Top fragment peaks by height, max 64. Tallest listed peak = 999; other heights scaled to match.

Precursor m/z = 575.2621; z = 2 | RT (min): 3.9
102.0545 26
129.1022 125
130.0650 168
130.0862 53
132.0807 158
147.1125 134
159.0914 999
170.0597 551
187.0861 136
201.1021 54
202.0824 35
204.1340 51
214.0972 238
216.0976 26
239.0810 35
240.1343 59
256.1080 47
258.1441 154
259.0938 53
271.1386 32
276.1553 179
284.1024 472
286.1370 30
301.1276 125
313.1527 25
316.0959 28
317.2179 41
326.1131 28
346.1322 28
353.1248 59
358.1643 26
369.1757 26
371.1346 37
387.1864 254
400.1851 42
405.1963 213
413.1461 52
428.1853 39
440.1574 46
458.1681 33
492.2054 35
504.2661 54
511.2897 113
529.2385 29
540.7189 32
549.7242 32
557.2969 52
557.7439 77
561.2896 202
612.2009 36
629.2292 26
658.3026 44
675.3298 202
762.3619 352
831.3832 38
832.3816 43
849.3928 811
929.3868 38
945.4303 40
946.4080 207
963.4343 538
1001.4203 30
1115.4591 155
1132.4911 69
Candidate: WNSSNGVEEK (0.99)
PTMs: none
Formula: C48H72N14O19
Calculated monoisotopic mass: 1148.5098 Da
Peak identities: 102.05 imm. E, 129.10 y1-H2O, 130.09 y1-NH3, 147.11 y1, 159.09 imm. W, 202.08 int. NS, 258.14 y2-H2O, 259.09 int. EE, 271.14 int. NGV, 276.16 y2, 284.10 b2-NH3, 286.14 int. GVE, 301.13 b2, 346.13 int. SSNG, 371.13 b3-NH3, 387.19 y3-H2O, 400.19 int. NGVE, 405.20 y3, 458.17 b4-NH3, 504.27 y4, 561.29 y5, 629.23 b6-NH3, 658.30 y6-NH3, 675.33 y6, 762.36 y7, 831.38 y8-H2O, 849.39 y8, 945.43 y9-H2O, 946.41 y9-NH3, 963.43 y9

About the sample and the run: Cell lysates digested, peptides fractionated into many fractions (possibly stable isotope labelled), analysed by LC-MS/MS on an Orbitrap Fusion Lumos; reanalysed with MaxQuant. Experimental condition: material: cells. Digestion was done with trypsin. The data come from Orbitrap Fusion Lumos.